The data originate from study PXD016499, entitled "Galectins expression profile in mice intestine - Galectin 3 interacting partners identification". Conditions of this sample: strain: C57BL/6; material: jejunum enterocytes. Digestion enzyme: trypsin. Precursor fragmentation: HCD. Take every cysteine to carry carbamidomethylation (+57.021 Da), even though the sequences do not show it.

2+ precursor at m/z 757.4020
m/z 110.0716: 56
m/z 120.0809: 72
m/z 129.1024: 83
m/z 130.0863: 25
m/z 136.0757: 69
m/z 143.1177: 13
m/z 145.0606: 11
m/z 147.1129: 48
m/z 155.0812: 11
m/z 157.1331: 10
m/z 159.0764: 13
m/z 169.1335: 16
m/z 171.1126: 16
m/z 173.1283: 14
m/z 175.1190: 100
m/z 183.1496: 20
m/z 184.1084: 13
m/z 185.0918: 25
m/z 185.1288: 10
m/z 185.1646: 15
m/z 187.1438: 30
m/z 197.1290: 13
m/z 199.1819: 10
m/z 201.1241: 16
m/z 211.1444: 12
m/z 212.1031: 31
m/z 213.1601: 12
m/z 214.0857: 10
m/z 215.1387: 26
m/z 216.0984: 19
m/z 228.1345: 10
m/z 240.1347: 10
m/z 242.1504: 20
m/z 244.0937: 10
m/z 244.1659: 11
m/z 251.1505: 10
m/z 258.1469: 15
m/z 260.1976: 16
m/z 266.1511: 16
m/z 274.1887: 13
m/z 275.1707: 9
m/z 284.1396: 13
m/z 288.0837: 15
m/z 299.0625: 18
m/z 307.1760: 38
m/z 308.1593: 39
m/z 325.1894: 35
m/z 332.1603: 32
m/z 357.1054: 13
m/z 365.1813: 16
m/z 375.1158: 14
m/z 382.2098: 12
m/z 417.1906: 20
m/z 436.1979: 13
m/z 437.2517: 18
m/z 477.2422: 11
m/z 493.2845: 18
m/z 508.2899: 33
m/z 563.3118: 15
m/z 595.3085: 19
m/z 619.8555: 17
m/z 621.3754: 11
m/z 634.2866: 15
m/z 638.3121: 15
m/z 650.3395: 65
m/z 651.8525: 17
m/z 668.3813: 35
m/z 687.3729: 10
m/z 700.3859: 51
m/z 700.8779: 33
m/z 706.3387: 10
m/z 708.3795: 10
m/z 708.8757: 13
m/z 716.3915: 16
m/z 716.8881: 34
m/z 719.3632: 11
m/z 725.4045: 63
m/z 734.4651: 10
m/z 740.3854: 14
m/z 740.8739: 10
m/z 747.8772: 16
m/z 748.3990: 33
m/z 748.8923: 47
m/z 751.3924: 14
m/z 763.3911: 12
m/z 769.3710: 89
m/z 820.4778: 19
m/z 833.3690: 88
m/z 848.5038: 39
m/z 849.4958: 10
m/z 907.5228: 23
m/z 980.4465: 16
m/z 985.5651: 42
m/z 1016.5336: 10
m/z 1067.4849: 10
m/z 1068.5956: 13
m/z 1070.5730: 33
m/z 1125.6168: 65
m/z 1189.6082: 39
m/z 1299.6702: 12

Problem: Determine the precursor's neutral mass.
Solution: 1512.789 Da, obtained as 2 × (m/z − 1.00728).

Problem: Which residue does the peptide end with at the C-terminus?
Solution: R, arginine.

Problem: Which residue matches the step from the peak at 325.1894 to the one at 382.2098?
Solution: The spacing of 57.0204 matches glycine (G), whose residue mass is 57.0215.

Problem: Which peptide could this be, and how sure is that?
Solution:
* NPLGM[Oxidation]HNLLAYVR, almost certain, 99%

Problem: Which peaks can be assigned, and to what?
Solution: 110.0716 is imm. H; 136.0757 is imm. Y; 175.1190 is y1; 184.1084 is a2; 212.1031 is b2; 274.1887 is y2; 307.1760 is b3-H2O; 308.1593 is b3-NH3; 325.1894 is b3; 365.1813 is b4-NH3; 382.2098 is b4; 437.2517 is y3; 493.2845 is y8^2; 508.2899 is y4; 563.3118 is y10-CH4SO^2; 595.3085 is y10^2; 619.8555 is y11-CH4SO^2; 621.3754 is y5; 651.8525 is y11^2; 668.3813 is y12-CH4SO^2; 700.3859 is y12^2; 725.4045 is precursor-CH4SO^2; 734.4651 is y6; 748.3990 is precursor-H2O^2; 748.8923 is precursor-NH3^2; 848.5038 is y7; 985.5651 is y8; 1068.5956 is y9-CH4SO; 1125.6168 is y10-CH4SO; 1189.6082 is y10

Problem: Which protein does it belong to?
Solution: Antiviral innate immune response effector IFIT1 (Ifit1, Q64282), residues 50 to 62.

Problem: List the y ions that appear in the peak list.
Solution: y1, y2, y3, y4, y5, y6, y7, y8, y10, y11 and y12.

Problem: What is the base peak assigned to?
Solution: The ion y1 gives the peak at m/z 175.1190; it corresponds to the last residue (R), charge 1+.

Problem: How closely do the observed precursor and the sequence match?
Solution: With a calculated m/z of 757.4008, the error comes to +1.5 ppm.